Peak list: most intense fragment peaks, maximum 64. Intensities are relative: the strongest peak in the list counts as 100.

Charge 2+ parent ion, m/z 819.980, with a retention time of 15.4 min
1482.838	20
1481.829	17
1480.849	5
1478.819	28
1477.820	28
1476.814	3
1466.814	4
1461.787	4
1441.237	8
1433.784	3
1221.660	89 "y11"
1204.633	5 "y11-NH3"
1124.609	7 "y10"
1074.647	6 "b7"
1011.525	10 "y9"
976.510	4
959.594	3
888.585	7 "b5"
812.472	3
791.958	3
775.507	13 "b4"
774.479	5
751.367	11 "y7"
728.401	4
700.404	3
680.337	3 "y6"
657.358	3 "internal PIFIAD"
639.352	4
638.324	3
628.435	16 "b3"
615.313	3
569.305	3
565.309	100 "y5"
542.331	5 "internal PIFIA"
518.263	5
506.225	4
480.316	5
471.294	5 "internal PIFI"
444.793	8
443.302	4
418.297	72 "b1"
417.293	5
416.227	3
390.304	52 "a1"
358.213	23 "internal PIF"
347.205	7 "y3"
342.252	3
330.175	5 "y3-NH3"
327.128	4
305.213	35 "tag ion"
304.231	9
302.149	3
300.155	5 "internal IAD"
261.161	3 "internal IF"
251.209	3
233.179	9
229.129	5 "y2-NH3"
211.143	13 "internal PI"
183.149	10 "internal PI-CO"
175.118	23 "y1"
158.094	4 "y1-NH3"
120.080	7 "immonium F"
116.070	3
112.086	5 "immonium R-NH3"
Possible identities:
- (+304.21)-LPIFIADAFTAR [99%]
Modified residues: a TMTpro tag on the N-terminus; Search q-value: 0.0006; Observed mass: 1637.945 Da; Stretches of unproven order: A8-F9, T10-A11

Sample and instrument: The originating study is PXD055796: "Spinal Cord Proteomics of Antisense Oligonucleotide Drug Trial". Species of origin: Homo sapiens. Recorded for this sample: run type: fraction series; material: spinal cord tissue; extract: high-pH reversed-phase peptide fraction; fraction: 43. Cleaved with trypsin. Data were collected with HCD fragmentation on Orbitrap Astral.